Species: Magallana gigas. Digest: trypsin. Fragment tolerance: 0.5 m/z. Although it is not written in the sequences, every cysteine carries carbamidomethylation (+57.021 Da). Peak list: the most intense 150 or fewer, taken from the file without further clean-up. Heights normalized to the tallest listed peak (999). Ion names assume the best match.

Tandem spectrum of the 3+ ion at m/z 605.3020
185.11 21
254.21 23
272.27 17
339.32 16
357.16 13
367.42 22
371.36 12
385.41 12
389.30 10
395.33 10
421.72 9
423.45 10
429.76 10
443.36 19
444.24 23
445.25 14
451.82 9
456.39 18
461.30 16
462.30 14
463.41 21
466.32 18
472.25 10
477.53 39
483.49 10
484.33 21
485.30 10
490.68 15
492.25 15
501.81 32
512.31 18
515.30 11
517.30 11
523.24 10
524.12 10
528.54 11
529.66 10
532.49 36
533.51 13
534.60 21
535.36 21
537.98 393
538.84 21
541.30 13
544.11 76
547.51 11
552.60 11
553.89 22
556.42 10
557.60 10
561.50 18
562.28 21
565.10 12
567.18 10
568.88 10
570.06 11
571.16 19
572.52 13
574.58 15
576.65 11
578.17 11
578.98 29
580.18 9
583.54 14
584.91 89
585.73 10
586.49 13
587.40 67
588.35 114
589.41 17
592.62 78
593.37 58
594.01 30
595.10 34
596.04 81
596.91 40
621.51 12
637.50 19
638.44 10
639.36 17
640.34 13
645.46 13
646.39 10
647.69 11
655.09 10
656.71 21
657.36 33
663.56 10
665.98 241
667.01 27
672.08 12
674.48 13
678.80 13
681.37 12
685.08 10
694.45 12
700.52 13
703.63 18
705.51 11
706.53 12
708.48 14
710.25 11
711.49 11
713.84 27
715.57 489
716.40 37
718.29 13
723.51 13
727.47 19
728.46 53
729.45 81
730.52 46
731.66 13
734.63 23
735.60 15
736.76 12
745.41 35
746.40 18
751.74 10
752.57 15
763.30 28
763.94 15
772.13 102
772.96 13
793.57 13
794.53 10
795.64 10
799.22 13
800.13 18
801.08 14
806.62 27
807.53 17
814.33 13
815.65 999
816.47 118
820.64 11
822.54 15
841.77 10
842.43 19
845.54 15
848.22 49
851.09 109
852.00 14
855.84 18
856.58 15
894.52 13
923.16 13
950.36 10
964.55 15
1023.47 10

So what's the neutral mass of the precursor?
Mass (neutral) 1812.884 Da, computed as (m/z − 1.00728) × 3.

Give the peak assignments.
- b2, 185.11
- b3-H2O, 254.21
- y4, 463.41
- b5, 484.33
- y8++, 501.81
- y11++, 665.98
- y12++, 715.57
- y13++, 772.13
- y14++, 815.65
- y15++, 851.09

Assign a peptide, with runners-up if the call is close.
1. LASIVEQACELHAMNK 0.99

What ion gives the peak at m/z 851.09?
The signal at m/z 851.09 is annotated y15++: the last 15 residues (ASIVEQACELHAMNK), charge 2+.

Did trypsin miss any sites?
Missed sites: 0.

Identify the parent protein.
Delta-1-pyrroline-5-carboxylate synthase (A0A8W8IKS0), residues 108 to 123; it is shared, with other genes numbering 2.

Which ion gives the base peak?
m/z 815.65, ion y14++, the last 14 residues (SIVEQACELHAMNK), charge 2+.